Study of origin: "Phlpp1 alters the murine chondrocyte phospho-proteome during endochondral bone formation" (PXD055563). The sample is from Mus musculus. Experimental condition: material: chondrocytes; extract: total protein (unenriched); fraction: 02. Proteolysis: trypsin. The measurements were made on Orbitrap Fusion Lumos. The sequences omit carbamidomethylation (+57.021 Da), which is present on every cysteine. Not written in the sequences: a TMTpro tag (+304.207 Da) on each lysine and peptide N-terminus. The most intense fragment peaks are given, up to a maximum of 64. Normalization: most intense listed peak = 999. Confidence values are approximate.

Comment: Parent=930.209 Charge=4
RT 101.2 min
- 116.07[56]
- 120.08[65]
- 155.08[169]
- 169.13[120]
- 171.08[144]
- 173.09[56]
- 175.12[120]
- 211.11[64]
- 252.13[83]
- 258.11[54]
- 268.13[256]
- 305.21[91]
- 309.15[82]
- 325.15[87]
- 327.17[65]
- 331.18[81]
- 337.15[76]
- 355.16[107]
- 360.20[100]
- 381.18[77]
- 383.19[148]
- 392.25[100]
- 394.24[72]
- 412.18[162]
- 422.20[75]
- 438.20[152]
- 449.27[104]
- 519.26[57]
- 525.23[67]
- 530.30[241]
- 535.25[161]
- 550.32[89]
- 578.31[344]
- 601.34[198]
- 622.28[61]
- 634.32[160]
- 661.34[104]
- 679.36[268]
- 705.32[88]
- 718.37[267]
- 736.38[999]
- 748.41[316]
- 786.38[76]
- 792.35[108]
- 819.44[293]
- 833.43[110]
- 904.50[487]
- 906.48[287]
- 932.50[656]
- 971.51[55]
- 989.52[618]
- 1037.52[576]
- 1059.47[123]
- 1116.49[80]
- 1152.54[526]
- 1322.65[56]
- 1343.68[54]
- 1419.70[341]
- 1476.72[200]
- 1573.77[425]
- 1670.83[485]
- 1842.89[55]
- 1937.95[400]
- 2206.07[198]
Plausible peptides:
- SGETGPVGPP(+15.99)GSP(+15.99)GP(+15.99)PGP(+15.99)PGPPGPGIDMSAFAGLGQR (doubtful, 15%)
- SGETGPVGP(+15.99)PGSP(+15.99)GPP(+15.99)GP(+15.99)PGPPGPGIDMSAFAGLGQR (doubtful, 15%)
- SGETGPVGP(+15.99)PGSP(+15.99)GP(+15.99)PGPP(+15.99)GPPGPGIDMSAFAGLGQR (doubtful, 15%)
- SGETGPVGP(+15.99)PGSP(+15.99)GPPGP(+15.99)P(+15.99)GPPGPGIDMSAFAGLGQR (doubtful, 10%)
- other (tentative, 45%)
Marked peaks, taking the likeliest candidate: immonium F = 120.08 | internal GP = 155.08 | internal P(+15.99)G = 171.08 | y1 = 175.12 | internal PP(+15.99) = 211.11 | internal PGP = 252.13 | internal P(+15.99)GS = 258.11 | internal GPP(+15.99) = 268.13 | cleaved tag = 305.21 | internal GPPG = 309.15 | internal GPP(+15.99)G = 325.15 | internal PP(+15.99)GS = 355.16 | y3 = 360.20 | internal P(+15.99)GP(+15.99)P = 381.18 | internal PGID = 383.19 | b1 = 392.25 | internal PGP(+15.99)PG = 422.20 | internal P(+15.99)GP(+15.99)PG = 438.20 | b2 = 449.27 | internal PGP(+15.99)PGP = 519.26 | internal PP(+15.99)GSP(+15.99)G = 525.23 | y5 = 530.30 | internal P(+15.99)PGP(+15.99)PG = 535.25 | a3 = 550.32 | b3 = 578.31 | y6 = 601.34 | b4-H2O = 661.34 | b4 = 679.36 | b5-H2O = 718.37 | b5 = 736.38 | y7 = 748.41 | y8 = 819.44 | b6 = 833.43 | a7 = 904.50 | y9 = 906.48 | b7 = 932.50 | b8-H2O = 971.51 | b8 = 989.52 | y10 = 1037.52 | y11 = 1152.54 | y13 = 1322.65 | b12 = 1343.68 | y14 = 1419.70 | y15 = 1476.72 | y16 = 1573.77 | y17 = 1670.83 | y20 = 1937.95